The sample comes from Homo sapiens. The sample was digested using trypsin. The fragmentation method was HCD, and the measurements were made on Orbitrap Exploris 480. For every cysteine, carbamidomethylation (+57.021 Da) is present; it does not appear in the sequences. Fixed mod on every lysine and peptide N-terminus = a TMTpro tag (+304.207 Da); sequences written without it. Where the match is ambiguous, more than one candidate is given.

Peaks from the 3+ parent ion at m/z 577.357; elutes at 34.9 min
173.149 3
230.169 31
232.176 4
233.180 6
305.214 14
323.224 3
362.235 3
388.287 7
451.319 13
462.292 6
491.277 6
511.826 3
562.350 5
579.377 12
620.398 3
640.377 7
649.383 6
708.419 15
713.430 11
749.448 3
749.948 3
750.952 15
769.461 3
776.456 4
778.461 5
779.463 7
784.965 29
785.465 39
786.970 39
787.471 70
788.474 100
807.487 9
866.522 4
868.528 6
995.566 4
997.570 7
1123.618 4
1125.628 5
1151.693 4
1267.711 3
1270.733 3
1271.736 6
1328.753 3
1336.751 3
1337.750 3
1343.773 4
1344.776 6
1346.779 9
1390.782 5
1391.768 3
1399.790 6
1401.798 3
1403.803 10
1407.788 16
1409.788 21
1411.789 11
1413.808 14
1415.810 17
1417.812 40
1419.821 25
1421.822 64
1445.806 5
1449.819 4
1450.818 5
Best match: GEKVEQK 90%
Chemical formula: C58[13C]21H135N13[15N]6O22; Monoisotopic mass: 1729.0556 Da; Explained intensity: 12%; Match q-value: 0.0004; Protein match: Caldesmon (CALD1, Q05682); Residues: 406-412; Neutral mass: 1729.049 Da; Residues whose order the peaks leave open: none
Labelled peaks:
305.214 tag ion
362.235 b1
451.319 y1
462.292 b3^2
491.277 b2
511.826 b4^2
562.350 y2-NH3
579.377 y2
620.398 y5^2
640.377 b6^2
708.419 y3
807.487 y4
1151.693 b5